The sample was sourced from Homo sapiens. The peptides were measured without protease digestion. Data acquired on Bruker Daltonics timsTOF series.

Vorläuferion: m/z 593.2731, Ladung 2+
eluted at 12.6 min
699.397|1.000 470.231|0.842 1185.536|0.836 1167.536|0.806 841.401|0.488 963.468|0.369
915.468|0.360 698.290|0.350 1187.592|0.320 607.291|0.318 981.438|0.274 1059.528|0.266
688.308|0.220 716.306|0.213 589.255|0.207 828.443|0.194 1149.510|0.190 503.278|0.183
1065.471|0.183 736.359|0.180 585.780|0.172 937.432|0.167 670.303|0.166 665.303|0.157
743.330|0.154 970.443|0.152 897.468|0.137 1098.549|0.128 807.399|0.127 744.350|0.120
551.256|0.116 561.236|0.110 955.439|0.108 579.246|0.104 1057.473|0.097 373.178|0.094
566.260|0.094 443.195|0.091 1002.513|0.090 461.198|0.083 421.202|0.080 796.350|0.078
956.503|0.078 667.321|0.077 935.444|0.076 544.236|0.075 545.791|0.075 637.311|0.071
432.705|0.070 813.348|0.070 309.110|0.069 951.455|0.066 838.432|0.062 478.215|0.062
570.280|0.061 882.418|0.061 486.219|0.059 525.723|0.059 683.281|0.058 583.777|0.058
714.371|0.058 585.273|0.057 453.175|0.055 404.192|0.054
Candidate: ETNPHHPPAW - 0.99
Molecular formula: C54H72N16O15
Mass error: -3.9 ppm
Explained intensity: 38%
Bond coverage: 7 of 9
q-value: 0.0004
Protein match: Pre-mRNA-processing factor 6 (PRPF6, O94906)
Protein's organism: Homo sapiens
Order taken from the database: E1-T2, P8-A9
Fragment assignments: 373.178 (y3); 421.202 (y7^2+); 470.231 (y4); 478.215 (y8^2+); 486.219 (int. NPHH); 551.256 (a5); 561.236 (b5-H2O); 579.246 (b5); 607.291 (y5); 637.311 (int. PHHPPA); 688.308 (a6); 698.290 (b6-H2O); 716.306 (b6); 744.350 (y6); 813.348 (b7); 841.401 (y7); 955.439 (y8); 981.438 (b9); 1185.536 (p)